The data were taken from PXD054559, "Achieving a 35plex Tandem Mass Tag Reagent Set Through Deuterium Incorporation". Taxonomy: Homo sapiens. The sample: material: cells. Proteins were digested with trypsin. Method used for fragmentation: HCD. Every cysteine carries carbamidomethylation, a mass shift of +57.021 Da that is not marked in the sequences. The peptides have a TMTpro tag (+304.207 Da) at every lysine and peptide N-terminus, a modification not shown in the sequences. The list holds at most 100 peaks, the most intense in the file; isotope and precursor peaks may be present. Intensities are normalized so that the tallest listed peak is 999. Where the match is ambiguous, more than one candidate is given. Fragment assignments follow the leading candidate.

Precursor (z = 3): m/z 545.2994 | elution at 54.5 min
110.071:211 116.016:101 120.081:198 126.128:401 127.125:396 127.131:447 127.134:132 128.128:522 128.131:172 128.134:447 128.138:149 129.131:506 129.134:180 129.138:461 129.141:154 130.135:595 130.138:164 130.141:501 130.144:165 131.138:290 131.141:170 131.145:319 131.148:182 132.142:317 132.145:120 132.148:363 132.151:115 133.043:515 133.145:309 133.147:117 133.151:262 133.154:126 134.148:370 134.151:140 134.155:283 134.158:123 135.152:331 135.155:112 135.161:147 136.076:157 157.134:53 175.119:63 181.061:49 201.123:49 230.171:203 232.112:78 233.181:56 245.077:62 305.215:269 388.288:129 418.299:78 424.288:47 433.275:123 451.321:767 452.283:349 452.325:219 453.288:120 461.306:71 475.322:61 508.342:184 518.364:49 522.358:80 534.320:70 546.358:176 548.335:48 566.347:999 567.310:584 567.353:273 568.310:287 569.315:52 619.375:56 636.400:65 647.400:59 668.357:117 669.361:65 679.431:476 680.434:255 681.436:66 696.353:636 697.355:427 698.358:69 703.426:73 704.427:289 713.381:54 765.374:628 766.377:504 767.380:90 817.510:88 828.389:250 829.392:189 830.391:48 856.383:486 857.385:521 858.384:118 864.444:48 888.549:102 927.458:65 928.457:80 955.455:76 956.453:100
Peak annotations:
* 451.321 = y1 +K
* 566.347 = y2 +D
* 679.431 = y3 +L
* 452.283 = b1 +F
* 567.310 = b2 +D
* 696.353 = b3 +E
* 856.383 = b4 +C
* 955.455 = b5 +V
* 548.335 = y2-H2O
* 424.288 = a1
* 668.357 = a3
* 828.389 = a4
* 927.458 = a5
* 245.077 = internal DE
* 120.081 = imm F
* 133.043 = imm C(cam)
* 305.215 = whole tag
* 126.128 = tag reporter
* 127.125 = tag reporter
* 127.131 = tag reporter
* 127.134 = tag reporter
* 128.128 = tag reporter
* 128.131 = tag reporter
* 128.134 = tag reporter
* 128.138 = tag reporter
* 129.131 = tag reporter
* 129.134 = tag reporter
* 129.138 = tag reporter
* 129.141 = tag reporter
* 130.135 = tag reporter
* 130.138 = tag reporter
* 130.141 = tag reporter
* 130.144 = tag reporter
* 131.138 = tag reporter
* 131.141 = tag reporter
* 131.145 = tag reporter
* 131.148 = tag reporter
* 132.142 = tag reporter
* 132.145 = tag reporter
* 132.148 = tag reporter
* 132.151 = tag reporter
* 133.145 = tag reporter
* 133.147 = tag reporter
* 133.151 = tag reporter
* 133.154 = tag reporter
* 134.148 = tag reporter
* 134.151 = tag reporter
* 134.155 = tag reporter
* 134.158 = tag reporter
* 135.152 = tag reporter
* 135.155 = tag reporter
* 135.161 = tag reporter
* 452.325 = y1 M+1
* 453.288 = b1 M+1
* 567.353 = y2 M+1
* 568.310 = b2 M+1
* 569.315 = b2 M+2
* 669.361 = a3 M+1
* 680.434 = y3 M+1
* 681.436 = y3 M+2
* 697.355 = b3 M+1
* 698.358 = b3 M+2
* 829.392 = a4 M+1
* 830.391 = a4 M+2
* 857.385 = b4 M+1
* 858.384 = b4 M+2
Proposed peptide: FDECVLDK (99%)
Molecular formula: C60[13C]14H118N12[15N]4O22S; Calculated monoisotopic mass: 1632.8678 Da; Protein's organism: Homo sapiens; Neutral mass: 1632.876 Da; Order not fixed by the main ion series: none